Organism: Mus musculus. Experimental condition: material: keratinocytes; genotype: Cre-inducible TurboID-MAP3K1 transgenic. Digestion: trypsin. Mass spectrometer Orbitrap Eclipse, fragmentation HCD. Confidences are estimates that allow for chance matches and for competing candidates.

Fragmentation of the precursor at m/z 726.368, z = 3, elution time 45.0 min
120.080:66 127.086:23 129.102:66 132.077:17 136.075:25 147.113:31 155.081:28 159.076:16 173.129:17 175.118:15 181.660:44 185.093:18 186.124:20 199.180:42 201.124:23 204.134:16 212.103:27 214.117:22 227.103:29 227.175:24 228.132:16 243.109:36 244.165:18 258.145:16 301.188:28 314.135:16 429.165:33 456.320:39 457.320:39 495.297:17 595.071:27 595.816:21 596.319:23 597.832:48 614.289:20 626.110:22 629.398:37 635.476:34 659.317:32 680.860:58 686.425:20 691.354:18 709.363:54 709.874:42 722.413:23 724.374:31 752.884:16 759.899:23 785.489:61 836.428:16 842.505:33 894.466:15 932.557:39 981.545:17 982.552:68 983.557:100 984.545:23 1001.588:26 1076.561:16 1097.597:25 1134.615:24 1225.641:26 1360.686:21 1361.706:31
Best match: [Carbamidomethyl]-GPSFNVASPESDFGVSLKGPK 50% / something else 50%
Peak labels: y1 = 147.11; y2 = 244.17; y3 = 301.19; y6 = 629.40; y8 = 785.49; y9 = 932.56; y11 = 1134.62; y13^2 = 680.86; y14^2 = 724.37; y15^2 = 759.90; b2 = 212.10; b6 = 659.32; y1-H2O = 129.10; int(VAS) = 258.15; int(SPE) = 314.14; int(PESD) = 429.17; immonium F = 120.08